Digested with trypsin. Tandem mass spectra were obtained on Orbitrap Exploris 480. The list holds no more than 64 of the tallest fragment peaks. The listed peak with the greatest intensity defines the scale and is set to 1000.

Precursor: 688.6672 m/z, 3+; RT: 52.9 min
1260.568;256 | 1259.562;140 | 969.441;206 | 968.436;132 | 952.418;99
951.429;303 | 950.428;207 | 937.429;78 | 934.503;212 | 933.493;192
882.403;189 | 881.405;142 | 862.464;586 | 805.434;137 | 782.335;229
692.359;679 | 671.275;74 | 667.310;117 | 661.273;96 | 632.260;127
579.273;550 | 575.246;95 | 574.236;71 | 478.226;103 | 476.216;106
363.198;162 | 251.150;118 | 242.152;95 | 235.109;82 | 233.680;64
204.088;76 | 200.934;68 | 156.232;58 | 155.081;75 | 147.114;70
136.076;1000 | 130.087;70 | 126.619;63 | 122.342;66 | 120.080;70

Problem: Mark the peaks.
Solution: [(136.076, "imm. Y"), (235.109, "internal YA"), (242.152, "internal AGI"), (251.150, "b2"), (363.198, "y3"), (478.226, "y4"), (579.273, "y5"), (667.310, "b6"), (692.359, "y6"), (782.335, "b7"), (805.434, "y7"), (862.464, "y8"), (881.405, "b8"), (933.493, "y9"), (934.503, "y9+i"), (950.428, "b9-H2O"), (968.436, "b9"), (1259.562, "b12")]

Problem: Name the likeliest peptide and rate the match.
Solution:
1) LHESAEDVSYAGILTDTSR [confident]

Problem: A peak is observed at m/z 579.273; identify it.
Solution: That's y5 at m/z 579.273, in other words the last 5 residues (TDTSR), charge 1+.